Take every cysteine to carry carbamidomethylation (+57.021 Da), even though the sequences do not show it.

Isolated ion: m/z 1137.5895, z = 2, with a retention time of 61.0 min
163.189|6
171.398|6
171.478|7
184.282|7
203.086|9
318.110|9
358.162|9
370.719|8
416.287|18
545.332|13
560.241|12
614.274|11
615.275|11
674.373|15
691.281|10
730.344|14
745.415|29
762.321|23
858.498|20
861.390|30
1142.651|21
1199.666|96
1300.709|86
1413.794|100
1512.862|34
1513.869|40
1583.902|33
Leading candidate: AMLQ[Deamidated]DMAVLTGGQVIAEEVGLK (prob. 95%)
Formula: C98H168N24O33S2; Calculated monoisotopic mass: 2273.1647 Da; Error: -0.1 ppm; Intensity explained: 90%; Backbone bonds with an ion: 13 of 21; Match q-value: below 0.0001; Protein: Chaperonin GroEL (groEL2, A0A0D8FX83); Organism: Ferrimicrobium acidiphilum; Neutral mass: 2273.164 Da; Order not shown by the fragments: A1-M2, L3-D5, G12-V14, V19-K22
Interpreted peaks:
  416.287 y4
  545.332 y5
  674.373 y6
  745.415 y7
  858.498 y8
  1142.651 y11
  1199.666 y12
  1300.709 y13
  1413.794 y14
  1512.862 y15
  1583.902 y16
  203.086 b2
  560.241 b5
  691.281 b6
  762.321 b7
  861.390 b8
  318.110 internal-DMA
  358.162 internal-LQ[Deamidated]D
  1513.869 y15 13C

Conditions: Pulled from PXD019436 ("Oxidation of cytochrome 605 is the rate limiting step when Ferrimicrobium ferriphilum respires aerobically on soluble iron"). Derived from Ferrimicrobium acidiphilum DSM 19497. Sample details: strain: DSM 19497; material: cells. Cleaved with trypsin. Spectra were recorded on Orbitrap Fusion using HCD fragmentation.